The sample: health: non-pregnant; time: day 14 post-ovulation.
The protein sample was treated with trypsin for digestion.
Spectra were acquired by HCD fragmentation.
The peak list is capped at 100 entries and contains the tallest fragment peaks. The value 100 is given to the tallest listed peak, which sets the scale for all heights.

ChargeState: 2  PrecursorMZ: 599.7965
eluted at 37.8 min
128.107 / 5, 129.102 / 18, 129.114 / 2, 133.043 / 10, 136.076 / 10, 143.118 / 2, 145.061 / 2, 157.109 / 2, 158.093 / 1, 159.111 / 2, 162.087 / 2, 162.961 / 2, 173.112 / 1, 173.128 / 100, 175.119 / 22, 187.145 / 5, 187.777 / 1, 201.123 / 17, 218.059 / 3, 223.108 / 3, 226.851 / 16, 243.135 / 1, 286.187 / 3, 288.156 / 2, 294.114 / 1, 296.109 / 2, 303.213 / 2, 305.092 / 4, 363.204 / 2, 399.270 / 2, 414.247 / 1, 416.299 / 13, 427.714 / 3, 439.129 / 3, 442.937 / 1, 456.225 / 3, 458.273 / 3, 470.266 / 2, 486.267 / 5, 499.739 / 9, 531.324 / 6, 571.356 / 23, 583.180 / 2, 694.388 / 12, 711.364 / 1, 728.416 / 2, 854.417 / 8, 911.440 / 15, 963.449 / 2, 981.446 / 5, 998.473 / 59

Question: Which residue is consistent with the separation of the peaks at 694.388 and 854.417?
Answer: With a residue mass of 160.031, cysteine (C) with carbamidomethylation matches the gap of 160.029.

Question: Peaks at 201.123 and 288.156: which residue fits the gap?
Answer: Gap: 87.033 | Match: serine (S) | Residue mass: 87.032

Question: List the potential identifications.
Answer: SISGC(cam)YDLKR (99%)

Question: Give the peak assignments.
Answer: imm(R) 129.114 | imm(C(cam)) 133.043 | imm(Y) 136.076 | SG internal 145.061 | y1-H2O 157.109 | y1-NH3 158.093 | a2 173.128 | y1 175.119 | b2 201.123 | GC(cam) internal 218.059 | y2-NH3 286.187 | b3 288.156 | y2 303.213 | SGC(cam) internal 305.092 | y3-NH3 399.270 | y3 416.299 | y6++ 427.714 | C(cam)YD internal 439.129 | y7++ 456.225 | y8++ 499.739 | y4 531.324 | y5 694.388 | y6 854.417 | y7 911.440 | y8-NH3 981.446 | y8 998.473

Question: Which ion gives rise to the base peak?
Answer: m/z 173.128 = a2; the first 2 residues (SI), charge 1+, minus CO.